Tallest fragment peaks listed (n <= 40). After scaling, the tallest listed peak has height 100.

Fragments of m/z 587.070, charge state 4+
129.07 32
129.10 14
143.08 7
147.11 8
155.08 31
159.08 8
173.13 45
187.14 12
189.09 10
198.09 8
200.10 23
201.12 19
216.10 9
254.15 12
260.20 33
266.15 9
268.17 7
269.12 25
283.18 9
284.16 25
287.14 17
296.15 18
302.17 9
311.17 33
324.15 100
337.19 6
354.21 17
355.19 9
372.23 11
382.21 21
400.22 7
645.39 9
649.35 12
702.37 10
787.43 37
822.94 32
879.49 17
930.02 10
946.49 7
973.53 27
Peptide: AGASISTLAGLSLKEGEDQKEIK (99%)
Modified residues: none
Chemical formula: C100H173N27O37
Bonds covered: 13 of 22
Protein's organism: Homo sapiens
Ions assigned: 129.07 is b2, 129.10 is y1-18, 147.11 is y1, 159.08 is int. AS, 173.13 is int. SI-28, 189.09 is int. ST, 198.09 is int. GAS-18, 200.10 is b3, 201.12 is int. SI, 216.10 is int. GAS, 260.20 is y2, 269.12 is b4-18, 284.16 is int. IST-18, 287.14 is b4, 302.17 is int. IST, 372.23 is a5, 382.21 is b5-18, 400.22 is b5, 645.39 is y5, 649.35 is y18(3+), 702.37 is y12(2+), 787.43 is y14(2+), 822.94 is y15(2+), 879.49 is y16(2+), 930.02 is y17(2+), 946.49 is y8, 973.53 is y18(2+)

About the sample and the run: The analysed material came from Homo sapiens. For digestion, trypsin was used. Method used for fragmentation: HCD.